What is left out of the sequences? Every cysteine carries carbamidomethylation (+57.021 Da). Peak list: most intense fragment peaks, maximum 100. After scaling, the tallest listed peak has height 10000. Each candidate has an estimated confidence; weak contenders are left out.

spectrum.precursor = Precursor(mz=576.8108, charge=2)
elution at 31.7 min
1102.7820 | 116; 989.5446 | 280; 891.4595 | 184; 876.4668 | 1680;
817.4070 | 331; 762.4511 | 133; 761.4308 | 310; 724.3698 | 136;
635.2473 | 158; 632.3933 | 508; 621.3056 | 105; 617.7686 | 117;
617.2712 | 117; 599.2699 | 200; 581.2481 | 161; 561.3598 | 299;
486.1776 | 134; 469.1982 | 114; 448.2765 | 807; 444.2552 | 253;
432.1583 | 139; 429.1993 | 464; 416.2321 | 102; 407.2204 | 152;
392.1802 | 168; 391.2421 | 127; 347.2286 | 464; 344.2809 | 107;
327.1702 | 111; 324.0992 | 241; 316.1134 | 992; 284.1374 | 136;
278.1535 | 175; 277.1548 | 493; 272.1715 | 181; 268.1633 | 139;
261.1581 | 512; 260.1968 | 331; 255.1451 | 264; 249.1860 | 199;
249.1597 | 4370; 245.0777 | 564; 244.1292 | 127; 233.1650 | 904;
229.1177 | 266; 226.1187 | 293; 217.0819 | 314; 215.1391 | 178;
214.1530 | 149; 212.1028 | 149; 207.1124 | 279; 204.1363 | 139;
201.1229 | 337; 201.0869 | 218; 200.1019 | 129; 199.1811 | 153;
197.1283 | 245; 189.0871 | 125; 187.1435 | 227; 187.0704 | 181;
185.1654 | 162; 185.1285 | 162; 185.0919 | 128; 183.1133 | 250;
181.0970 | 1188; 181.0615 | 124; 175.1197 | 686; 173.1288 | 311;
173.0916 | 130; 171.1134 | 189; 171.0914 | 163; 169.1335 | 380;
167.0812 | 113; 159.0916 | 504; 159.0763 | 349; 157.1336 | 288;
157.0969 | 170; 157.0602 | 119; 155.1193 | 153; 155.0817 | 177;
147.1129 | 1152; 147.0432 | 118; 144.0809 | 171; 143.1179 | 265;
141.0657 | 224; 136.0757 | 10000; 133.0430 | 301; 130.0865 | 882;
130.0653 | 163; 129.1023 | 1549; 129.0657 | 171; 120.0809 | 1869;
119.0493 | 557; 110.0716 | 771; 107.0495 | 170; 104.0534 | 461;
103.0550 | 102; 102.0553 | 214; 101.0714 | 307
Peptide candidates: {"YLDEAITSIK": "99%"}
PTMs: none; Theoretical neutral mass: 1151.6074 Da; Share of listed intensity explained: 61%; Backbone bonds with an ion: 9 of 9; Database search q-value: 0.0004; Peptide ends: one end was not made by the enzyme; Order not fixed by the main ion series: none
Peak labels: 147.11: y1, 260.20: y2, 347.23: y3, 448.28: y4, 561.36: y5, 632.39: y6, 876.47: y8, 989.54: y9, 277.15: b2, 392.18: b3, 129.10: y1-H2O, 130.09: y1-NH3, 249.16: a2, 157.13: AI-CO internal, 173.09: EA-CO internal, 173.13: SI-CO internal, 183.11: SI-H2O internal, 185.13: AI internal, 187.14: IT-CO internal, 189.09: TS internal, 197.13: IT-H2O internal, 201.09: EA internal, 201.12: SI internal, 215.14: IT internal, 217.08: DE-CO internal, 229.12: LD internal, 245.08: DE internal, 316.11: DEA internal, 429.20: LDEA internal, 102.06: immonium E, 136.08: immonium Y

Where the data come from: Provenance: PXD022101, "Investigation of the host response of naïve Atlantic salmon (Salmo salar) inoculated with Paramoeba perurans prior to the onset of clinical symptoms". The sample was taken from Salmo salar. Recorded for this sample: material: blood serum. The digestion used trypsin. MS/MS on Q Exactive, fragmentation by HCD.